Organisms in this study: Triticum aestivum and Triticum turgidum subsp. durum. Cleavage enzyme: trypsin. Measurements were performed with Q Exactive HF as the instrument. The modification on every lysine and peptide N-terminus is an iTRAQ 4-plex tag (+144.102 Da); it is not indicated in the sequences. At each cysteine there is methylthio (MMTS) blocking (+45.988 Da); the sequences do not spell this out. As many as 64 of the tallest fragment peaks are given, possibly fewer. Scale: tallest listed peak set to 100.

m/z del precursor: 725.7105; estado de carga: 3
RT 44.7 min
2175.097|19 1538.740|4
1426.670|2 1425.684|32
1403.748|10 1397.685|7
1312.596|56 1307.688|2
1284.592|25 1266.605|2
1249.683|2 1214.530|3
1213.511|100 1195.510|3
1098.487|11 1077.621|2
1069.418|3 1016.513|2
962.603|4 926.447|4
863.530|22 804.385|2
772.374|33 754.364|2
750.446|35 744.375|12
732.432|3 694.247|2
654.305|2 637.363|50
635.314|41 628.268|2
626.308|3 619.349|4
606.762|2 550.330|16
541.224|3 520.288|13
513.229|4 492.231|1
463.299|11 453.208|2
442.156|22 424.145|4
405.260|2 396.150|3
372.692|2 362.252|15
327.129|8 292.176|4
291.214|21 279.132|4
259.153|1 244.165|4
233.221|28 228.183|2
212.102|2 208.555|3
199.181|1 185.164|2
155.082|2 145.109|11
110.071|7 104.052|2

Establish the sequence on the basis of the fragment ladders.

A neutral mass of 2174.110 Da follows from the precursor at m/z 725.7105 with charge 3+.

y ladder, starting at 19.018 for water plus a proton, read from the C-terminus:
y1 291.214: +272.196 = K(+144.10)
y2 362.252: +71.038 = A
y3 463.299: +101.047 = T
y4 550.330: +87.031 = S
y5 637.363: +87.033 = S
y6 750.446: +113.083 = L/I
y7 863.530: +113.084 = L/I
y8 962.603: +99.073 = V
y9 1077.621: +115.018 = D
y11 1249.683: +172.062 = a gap (could be D + G, in either order)
y13 1403.748: +154.065 = a gap (could be G + P, in either order)
Subtract the last y ion from the whole peptide (MH+): 771.37 = a gap of unknown composition

b ladder, read from the N-terminal end, beginning with a proton (1.007):
b1 292.176: +291.169 = F with the terminal +144.10
b2 405.260: +113.084 = L/I
b3 520.288: +115.028 = D
b4 635.314: +115.026 = D
b5 772.374: +137.060 = H
b7 926.447: +154.073 = a gap (could be G + P, in either order)
b9 1098.487: +172.040 = a gap (could be D + G, in either order)
b10 1213.511: +115.024 = D
b11 1312.596: +99.085 = V
b12 1425.684: +113.088 = L/I

Result: FLDDH<gap 154.073><gap 172.040>DVLLSSTAK, incomplete where a mass is shown. Mass does not tell L from I, so L stands for either.

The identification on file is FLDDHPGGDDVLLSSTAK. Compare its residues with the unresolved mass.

- PG: calculated 154.074, observed 154.073
- GD: calculated 172.048, observed 172.040
The whole peptide comes to 2174.110 Da, against 2174.110 measured.

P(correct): 99%
Peak annotations:
mz,ion
110.07,immonium H
145.11,whole tag
155.08,PG internal
212.10,PGG internal
291.21,y1
292.18,b1
327.13,PGGD internal
362.25,y2
405.26,b2
442.16,PGGDD internal
463.30,y3
520.29,b3
541.22,PGGDDV internal
550.33,y4
619.35,y5-18
635.31,b4
637.36,y5
732.43,y6-18
744.38,a5
750.45,y6
754.36,b5-18
772.37,b5
863.53,y7
926.45,b7
962.60,y8
1077.62,y9
1098.49,b9
1195.51,b10-18
1213.51,b10
1249.68,y11
1284.59,a11
1312.60,b11
1397.69,a12
1403.75,y13
1425.68,b12